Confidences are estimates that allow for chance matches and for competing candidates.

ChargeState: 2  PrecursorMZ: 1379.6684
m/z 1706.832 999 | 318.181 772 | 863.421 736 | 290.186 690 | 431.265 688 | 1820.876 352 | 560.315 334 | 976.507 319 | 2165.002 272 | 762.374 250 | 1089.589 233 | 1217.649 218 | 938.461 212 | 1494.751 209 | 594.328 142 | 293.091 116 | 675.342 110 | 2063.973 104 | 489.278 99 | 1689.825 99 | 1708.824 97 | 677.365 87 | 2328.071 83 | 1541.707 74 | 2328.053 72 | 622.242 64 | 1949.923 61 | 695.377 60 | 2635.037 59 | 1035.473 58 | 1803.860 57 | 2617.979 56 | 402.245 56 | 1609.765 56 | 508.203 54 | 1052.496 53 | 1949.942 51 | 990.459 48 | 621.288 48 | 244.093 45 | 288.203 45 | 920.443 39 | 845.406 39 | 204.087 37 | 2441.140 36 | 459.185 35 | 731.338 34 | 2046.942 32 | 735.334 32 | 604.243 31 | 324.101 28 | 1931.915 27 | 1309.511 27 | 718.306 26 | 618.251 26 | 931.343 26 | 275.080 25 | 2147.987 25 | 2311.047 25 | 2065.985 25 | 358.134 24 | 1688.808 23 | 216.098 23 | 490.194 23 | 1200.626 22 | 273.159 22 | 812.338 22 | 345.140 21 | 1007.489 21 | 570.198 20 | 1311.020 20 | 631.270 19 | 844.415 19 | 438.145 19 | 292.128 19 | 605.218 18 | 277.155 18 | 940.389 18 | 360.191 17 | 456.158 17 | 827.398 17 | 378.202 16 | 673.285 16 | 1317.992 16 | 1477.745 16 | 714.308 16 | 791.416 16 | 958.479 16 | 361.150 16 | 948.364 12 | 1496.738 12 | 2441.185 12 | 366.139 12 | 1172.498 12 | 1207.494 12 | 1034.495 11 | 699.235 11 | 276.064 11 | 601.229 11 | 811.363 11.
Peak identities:
int TN: 216.10
int NE: 244.09
int LY: 277.16
y2: 288.20
a2: 290.19
int YQ: 292.13
b2: 318.18
int TNE: 345.14
int NEN: 358.13
int LYT-H2O: 360.19
int LYT: 378.20
y3: 402.25
b3: 431.27
int TNEN: 459.19
y4: 489.28
int PDNY: 490.19
int YTNE: 508.20
y5: 560.32
b4: 594.33
int PDNYQ: 618.25
y6: 675.34
b5-H2O: 677.37
b5: 695.38
int PDNYQL: 731.34
y7: 762.37
b6-H2O: 791.42
y8-H2O: 845.41
y8: 863.42
b7-H2O: 920.44
b7: 938.46
y9: 976.51
b8-H2O: 1034.50
b8-NH3: 1035.47
b8: 1052.50
y10: 1089.59
y11-NH3: 1200.63
y11: 1217.65
y13: 1494.75
y15-H2O: 1688.81
y15: 1706.83
y16-NH3: 1803.86
y16: 1820.88
y17-H2O: 1931.92
y17: 1949.92
y18-NH3: 2046.94
y18: 2063.97
b17-H2O: 2065.99
y19-NH3: 2147.99
y19: 2165.00
y20-NH3: 2311.05
y20: 2328.07
y21: 2441.14
Interpretation: (cam)-FLLYTNENPDNYQLITSDASNIR (favoured)

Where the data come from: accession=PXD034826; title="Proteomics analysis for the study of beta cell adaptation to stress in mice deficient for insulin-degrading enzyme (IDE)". Source organism: Mus musculus. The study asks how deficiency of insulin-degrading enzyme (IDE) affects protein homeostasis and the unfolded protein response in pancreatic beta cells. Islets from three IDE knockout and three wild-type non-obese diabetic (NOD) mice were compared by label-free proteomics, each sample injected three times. Sample details: strain: NOD; material: pancreatic islets. Digestion: trypsin. Which instrument? timsTOF. These are deconvoluted peaks, so an ion of higher charge, the precursor included, can appear at its 1+ m/z.